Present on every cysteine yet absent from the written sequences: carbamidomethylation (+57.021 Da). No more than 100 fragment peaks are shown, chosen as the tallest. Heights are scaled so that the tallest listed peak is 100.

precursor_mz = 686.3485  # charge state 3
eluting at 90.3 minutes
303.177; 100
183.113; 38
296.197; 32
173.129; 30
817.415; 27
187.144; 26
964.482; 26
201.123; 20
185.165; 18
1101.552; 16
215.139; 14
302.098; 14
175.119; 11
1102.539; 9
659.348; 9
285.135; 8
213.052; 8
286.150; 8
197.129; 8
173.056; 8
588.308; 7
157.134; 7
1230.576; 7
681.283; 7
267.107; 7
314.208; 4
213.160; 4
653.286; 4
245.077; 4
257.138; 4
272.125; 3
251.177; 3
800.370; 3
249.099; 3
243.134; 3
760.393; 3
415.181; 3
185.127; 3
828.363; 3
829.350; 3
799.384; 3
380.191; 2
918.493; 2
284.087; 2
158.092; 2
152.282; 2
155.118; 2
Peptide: VTLVGDELEHFGTAGLDQR
ID confidence: 0.99
PTMs: none | Molecular formula: C89H141N25O31 | Backbone bonds with an ion: 11 of 18 | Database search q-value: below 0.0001 | Observed mass: 2056.024 Da | Residues whose order the peaks leave open: V1-T2, V4-L8, G15-D17
Fragment assignments: 158.092 (y1-17), 173.056 (internal GD), 173.129 (a2), 175.119 (y1), 183.113 (b2-18), 185.165 (internal LV-28), 187.144 (internal TL-28), 197.129 (internal TL-18), 201.123 (b2), 213.160 (internal LV), 215.139 (internal TL), 243.134 (internal EL), 245.077 (internal DE), 249.099 (internal EH-18), 257.138 (y4-18^2), 267.107 (internal EH), 272.125 (internal VGD), 284.087 (internal GDE-18), 285.135 (internal HF), 286.150 (y2-17), 296.197 (b3-18), 302.098 (internal GDE), 303.177 (y2), 314.208 (b3), 380.191 (internal LEH), 415.181 (internal GDEL), 588.308 (y5), 659.348 (y6), 760.393 (y7), 817.415 (y8), 964.482 (y9), 1101.552 (y10), 1230.576 (y11)

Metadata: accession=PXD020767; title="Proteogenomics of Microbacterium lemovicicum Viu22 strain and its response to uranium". organism=Microbacterium sp. LEw-1055. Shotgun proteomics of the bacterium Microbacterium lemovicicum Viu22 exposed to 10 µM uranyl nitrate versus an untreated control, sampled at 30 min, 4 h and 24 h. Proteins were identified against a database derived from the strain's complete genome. The sample: strain: Viu22. Digestion protease: trypsin. Tandem mass spectra were obtained on Q Exactive HF.